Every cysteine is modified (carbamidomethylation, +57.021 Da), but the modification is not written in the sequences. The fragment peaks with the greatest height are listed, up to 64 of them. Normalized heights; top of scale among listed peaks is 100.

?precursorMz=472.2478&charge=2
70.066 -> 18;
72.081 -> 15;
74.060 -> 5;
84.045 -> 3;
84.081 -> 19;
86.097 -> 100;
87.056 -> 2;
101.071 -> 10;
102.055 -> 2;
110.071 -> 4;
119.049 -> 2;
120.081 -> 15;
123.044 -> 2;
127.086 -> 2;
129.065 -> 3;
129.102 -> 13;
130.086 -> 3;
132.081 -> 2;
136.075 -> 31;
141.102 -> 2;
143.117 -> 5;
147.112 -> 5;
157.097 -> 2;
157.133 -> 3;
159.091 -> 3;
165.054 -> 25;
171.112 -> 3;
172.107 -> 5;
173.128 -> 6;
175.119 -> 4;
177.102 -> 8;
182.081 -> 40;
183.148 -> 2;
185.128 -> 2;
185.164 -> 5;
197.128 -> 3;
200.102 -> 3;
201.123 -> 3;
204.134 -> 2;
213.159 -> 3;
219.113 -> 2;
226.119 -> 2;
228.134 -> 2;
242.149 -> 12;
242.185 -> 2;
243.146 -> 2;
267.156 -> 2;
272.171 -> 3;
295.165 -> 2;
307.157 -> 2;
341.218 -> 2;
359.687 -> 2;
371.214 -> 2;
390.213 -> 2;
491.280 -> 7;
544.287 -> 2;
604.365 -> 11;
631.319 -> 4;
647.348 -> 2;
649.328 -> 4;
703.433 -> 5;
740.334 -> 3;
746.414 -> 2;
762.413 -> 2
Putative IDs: {"KNFATSLY": "fairly confident, 90%"}
Modified residues: none; Elemental formula: C44H66N10O13; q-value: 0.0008; Neutral mass: 942.481 Da; Order taken from the database: K1-N2, A4-S6
Assignments:
- y1+, 182.081
- y2+, 295.165
- b2+, 243.146
- b3+, 390.213
- b6+, 649.328
- b7+, 762.413
- b2-NH3+, 226.119
- b5-H2O+, 544.287
- b6-H2O+, 631.319
- int SL-CO, 173.128
- int SL, 201.123
- int FA, 219.113
- T immonium, 74.060
- K-NH3 immonium, 84.081
- L/I immonium, 86.097
- N immonium, 87.056
- F immonium, 120.081
- Y immonium, 136.075

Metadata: Sample conditions: material: lung. Digestion of the proteins employed trypsin. Fragmentation was carried out by HCD.